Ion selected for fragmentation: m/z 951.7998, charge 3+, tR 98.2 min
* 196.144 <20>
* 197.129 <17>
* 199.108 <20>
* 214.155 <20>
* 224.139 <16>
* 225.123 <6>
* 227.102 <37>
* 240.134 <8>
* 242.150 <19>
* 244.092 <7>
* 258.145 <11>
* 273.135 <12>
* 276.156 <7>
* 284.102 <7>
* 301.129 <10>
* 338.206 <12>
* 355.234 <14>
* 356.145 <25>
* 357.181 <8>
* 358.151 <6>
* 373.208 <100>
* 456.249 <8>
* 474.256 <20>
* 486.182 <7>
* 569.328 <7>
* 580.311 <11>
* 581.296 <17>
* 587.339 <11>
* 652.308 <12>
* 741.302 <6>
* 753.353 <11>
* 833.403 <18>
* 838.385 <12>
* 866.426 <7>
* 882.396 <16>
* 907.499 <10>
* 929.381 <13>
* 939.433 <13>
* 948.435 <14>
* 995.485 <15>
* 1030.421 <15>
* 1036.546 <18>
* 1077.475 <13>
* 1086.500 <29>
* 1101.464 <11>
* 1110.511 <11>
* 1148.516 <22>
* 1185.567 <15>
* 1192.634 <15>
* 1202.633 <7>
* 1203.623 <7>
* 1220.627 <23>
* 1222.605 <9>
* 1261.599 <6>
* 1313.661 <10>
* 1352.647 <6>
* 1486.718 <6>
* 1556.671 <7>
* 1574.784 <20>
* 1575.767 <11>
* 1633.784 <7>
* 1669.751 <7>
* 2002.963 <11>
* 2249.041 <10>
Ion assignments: 276.156 -> y2 +EK, 373.208 -> y3 +P, 474.256 -> y4 +T, 587.339 -> y5 +L, 833.403 -> y7 +MD, 948.435 -> y8 +D, 1077.475 -> y9 +E, 1148.516 -> y10 +A, 1261.599 -> y11 +I, 242.150 -> b2 +QL, 355.234 -> b3 +L, 258.145 -> y2-H2O, 456.249 -> y4-H2O, 569.328 -> y5-H2O, 224.139 -> b2-H2O, 225.123 -> b2-NH3, 338.206 -> b3-NH3, 580.311 -> b5-H2O, 581.296 -> b5-NH3, 907.499 -> b8-NH3, 1036.546 -> b9-NH3, 1220.627 -> b11-NH3, 1574.784 -> b14-H2O, 1575.767 -> b14-NH3, 2002.963 -> b18-H2O, 2249.041 -> b20-H2O, 214.155 -> a2, 199.108 -> int(TP), 227.102 -> int(EP), 244.092 -> int(QD), 356.145 -> int(PEE)
Likeliest peptide: QLLQDLGREPSPEEIAEDMDLTPEK (probable, 90%)
Molecular formula: C121H197N31O46S | Theoretical neutral mass: 2852.3750 Da | Intensity explained: 60% | Backbone bonds with an ion: 11 of 24 | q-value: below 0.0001 | Protein's organism: Priestia megaterium | Precursor neutral mass: 2852.378 Da | Order taken from the database: Q1-L2, Q4-E14, M19-D20, E24-K25

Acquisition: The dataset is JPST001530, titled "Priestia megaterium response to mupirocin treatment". Sample organism: Priestia megaterium NBRC 15308 = ATCC 14581. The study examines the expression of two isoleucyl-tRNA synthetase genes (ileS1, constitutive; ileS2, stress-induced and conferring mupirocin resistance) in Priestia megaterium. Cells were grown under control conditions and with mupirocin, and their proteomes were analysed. Protein cleavage by trypsin. Spectra from Q Exactive.